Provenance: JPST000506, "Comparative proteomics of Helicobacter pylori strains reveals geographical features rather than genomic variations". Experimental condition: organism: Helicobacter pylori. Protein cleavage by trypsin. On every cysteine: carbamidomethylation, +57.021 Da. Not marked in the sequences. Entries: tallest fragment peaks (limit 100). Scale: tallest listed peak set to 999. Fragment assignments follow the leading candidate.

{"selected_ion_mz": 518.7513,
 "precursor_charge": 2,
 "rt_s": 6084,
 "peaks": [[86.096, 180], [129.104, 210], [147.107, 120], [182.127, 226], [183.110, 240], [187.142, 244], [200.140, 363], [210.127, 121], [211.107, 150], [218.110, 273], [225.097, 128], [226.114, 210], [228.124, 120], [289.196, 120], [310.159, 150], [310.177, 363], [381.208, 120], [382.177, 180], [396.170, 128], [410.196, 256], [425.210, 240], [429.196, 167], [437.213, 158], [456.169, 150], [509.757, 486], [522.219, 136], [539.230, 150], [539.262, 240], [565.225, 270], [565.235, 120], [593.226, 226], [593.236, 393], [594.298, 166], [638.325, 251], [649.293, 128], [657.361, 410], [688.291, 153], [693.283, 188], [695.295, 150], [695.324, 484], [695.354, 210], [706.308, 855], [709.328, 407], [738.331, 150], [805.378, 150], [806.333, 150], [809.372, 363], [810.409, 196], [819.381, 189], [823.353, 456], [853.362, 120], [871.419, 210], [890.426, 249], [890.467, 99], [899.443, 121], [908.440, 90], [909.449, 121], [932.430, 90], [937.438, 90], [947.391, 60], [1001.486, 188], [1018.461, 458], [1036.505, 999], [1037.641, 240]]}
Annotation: 310.18 y2 +YK | 425.21 y3 +D | 638.33 y5 +VN | 695.32 y6 +G | 809.37 y7 +N | 908.44 y8 +V | 522.22 y4-17 | 890.43 y8-18 | 210.13 b2-18 | 211.11 b2-17 | 382.18 b4-17 | 594.30 b6-18 | 709.33 b7-18 | 200.14 a2 | 509.76 parent-18^2 | 1036.51 parent
Sequence: QVNGVNDYK (prob. 0.99)
Modified residues: none
Error: -10.1 ppm
Explained intensity: 34%
Bond coverage: 6 of 8
Protein: Flagellin B (flaB, Q07911)
Location: 202-210
Precursor neutral mass: 1035.488 Da
Residues the ladder does not order: V5-N6, Y8-K9